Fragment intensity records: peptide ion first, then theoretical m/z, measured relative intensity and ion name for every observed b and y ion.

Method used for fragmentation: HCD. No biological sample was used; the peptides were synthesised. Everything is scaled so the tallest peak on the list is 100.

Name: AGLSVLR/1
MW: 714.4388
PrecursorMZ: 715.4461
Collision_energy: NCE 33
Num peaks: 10
175.119 100 y1
242.150 12 b3
288.203 8 y2
329.182 33 b4
387.271 6 y3
428.250 28 b5
474.303 8 y4
541.334 6 b6
587.388 3 y5
644.409 3 y6

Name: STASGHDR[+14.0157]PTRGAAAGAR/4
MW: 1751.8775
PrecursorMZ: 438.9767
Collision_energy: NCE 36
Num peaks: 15
175.119 18 y1
189.087 13 b2
303.178 4 y3
366.548 43 y11^3+
374.215 6 y4
404.890 4 y12^3+
415.733 2 y9^2+
450.576 6 y13^3+
464.260 26 y10^2+
469.583 17 y14^3+
498.594 63 y15^3+
522.273 100 y16^3+
549.318 10 y11^2+
555.956 13 y17^3+
573.310 16 y7

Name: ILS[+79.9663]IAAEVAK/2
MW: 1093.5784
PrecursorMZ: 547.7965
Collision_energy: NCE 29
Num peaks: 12
147.113 16 y1
218.150 14 y2
227.175 50 b2
317.218 17 y3
394.174 16 b3
446.261 11 y4
491.254 15 y9^2+
517.298 32 y5
588.335 99 y6
701.419 30 y7
868.418 100 y8
981.502 12 y9

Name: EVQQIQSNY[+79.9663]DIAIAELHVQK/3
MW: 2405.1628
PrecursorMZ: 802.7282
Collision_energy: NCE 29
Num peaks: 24
147.113 10 y1
229.118 13 b2
275.171 13 y2
357.177 14 b3
374.240 13 y3
412.735 5 y7^2+
469.277 9 y8^2+
485.235 29 b4
504.795 9 y9^2+
511.299 29 y4
598.320 25 b5
624.383 19 y5
726.378 11 b6
753.425 37 y6
797.387 12 y13^2+
824.462 100 y7
840.903 47 y14^2+
904.933 16 y15^2+
937.547 47 y8
961.475 36 y16^2+
1008.584 60 y9
1121.668 11 y10
1236.695 12 y11
1285.510 11 b10

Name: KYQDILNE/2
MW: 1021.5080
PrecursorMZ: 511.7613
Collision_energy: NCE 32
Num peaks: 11
148.060 47 y1
262.103 50 y2
268.129 2 b4^2+
292.166 7 b2
375.187 6 y3
381.213 3 b6^2+
420.224 19 b3
535.251 54 b4
648.335 100 b5
761.419 36 b6
875.462 8 b7

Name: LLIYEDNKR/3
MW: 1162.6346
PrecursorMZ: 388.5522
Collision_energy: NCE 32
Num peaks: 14
175.119 28 y1
209.132 5 y3^2+
227.175 26 b2
266.646 2 y4^2+
303.214 8 y2
331.167 5 y5^2+
412.698 48 y6^2+
417.257 36 y3
469.241 11 y7^2+
525.783 1 y8^2+
532.284 44 y4
661.326 87 y5
824.390 100 y6
937.474 4 y7

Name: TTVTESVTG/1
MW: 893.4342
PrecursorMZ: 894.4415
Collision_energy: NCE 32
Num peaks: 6
177.087 39 y2
203.103 100 b2
302.171 84 b3
403.219 93 b4
532.261 32 b5
619.293 36 b6

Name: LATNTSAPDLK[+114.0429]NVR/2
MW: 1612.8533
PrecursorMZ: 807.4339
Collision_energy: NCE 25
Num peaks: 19
175.119 4 y1
185.128 4 b2
388.230 6 y3
400.219 3 b4
501.267 5 b5
557.304 2 y9^2+
588.299 3 b6
630.368 3 y4
659.336 10 b7
664.849 7 y11^2+
715.373 25 y12^2+
743.452 6 y5
750.892 10 y13^2+
955.532 100 y7
1026.569 27 y8
1113.601 35 y9
1214.649 16 y10
1328.692 6 y11
1429.739 2 y12

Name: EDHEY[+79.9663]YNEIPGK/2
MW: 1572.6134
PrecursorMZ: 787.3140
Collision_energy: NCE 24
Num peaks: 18
147.113 4 y1
204.134 4 y2
301.187 100 y3
382.136 3 b3
414.271 7 y4
511.178 3 b4
580.682 3 b8^2+
657.357 1 y6
665.279 17 y10^2+
722.793 3 y11^2+
754.208 2 b5
820.420 2 y7
917.271 2 b6
1031.314 1 b7
1063.450 3 y8
1160.357 11 b8
1192.492 4 y9
1273.441 32 b9

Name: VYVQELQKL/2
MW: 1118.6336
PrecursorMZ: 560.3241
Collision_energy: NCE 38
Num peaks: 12
132.102 4 y1
260.197 61 y2
263.139 100 b2
362.207 7 b3
388.255 18 y3
490.266 2 b4
501.340 18 y4
619.309 3 b5
630.382 17 y5
758.441 16 y6
857.509 26 y7
1020.572 6 y8

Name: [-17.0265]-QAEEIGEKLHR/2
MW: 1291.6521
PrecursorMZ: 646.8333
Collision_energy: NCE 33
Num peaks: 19
175.119 36 y1
183.076 13 b2
312.119 44 b3
312.178 28 y2
341.703 1 y5^2+
370.214 15 y6^2+
425.262 25 y3
426.756 30 y7^2+
441.162 41 b4
491.277 10 y8^2+
553.357 26 y4
554.246 5 b5
555.799 5 y9^2+
611.267 4 b6
682.399 12 y5
739.421 100 y6
852.505 21 y7
981.548 7 y8
1118.548 3 b10